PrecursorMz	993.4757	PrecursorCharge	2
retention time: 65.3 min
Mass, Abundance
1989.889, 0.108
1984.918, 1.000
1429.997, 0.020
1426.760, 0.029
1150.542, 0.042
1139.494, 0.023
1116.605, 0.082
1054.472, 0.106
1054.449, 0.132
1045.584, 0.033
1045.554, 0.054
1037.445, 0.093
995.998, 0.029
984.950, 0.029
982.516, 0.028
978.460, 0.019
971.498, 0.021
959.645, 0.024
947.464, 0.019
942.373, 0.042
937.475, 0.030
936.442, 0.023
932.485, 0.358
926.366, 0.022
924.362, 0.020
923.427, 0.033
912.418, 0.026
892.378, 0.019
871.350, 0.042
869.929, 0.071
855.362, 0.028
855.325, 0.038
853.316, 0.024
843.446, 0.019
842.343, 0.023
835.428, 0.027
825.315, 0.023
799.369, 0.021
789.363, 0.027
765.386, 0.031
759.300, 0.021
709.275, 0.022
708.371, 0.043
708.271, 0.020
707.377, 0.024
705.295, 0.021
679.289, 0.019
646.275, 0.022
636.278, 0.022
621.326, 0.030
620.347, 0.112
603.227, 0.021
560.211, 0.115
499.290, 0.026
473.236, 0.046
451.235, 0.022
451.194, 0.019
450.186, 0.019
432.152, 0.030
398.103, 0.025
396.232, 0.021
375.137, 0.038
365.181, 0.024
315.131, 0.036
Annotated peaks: y(5) 620.35, y(6) +S 707.38, y(7) +Q 835.43, y(8) +P 932.49, y(9) +L 1045.55, y(10) +A 1116.61, y(12) +FY 1426.76, b(3) +MNE 375.14, b(4) +G 432.15, b(5) +Q 560.21, b(9) 1054.47, b(7)-NH3 853.32, b(8)-NH3 924.36, b(9)-NH3 1037.45, parent-NH3(2+) 984.95, internal EGQ 315.13
Call: MNEGQFYALPQSPQTFK - 0.99
PTMs: none | Calculated monoisotopic mass: 1984.9353 Da | Backbone bonds with an ion: 9 of 16 | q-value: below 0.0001 | From protein: Aspartate--tRNA ligase (aspS, A5FKJ2) | Species: Flavobacterium johnsoniae

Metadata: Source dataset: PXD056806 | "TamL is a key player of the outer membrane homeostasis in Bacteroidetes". Species sampled: Flavobacterium johnsoniae. Experimental condition: medium: CYE medium. The digest was prepared with trypsin. MS instrument: timsTOF Pro.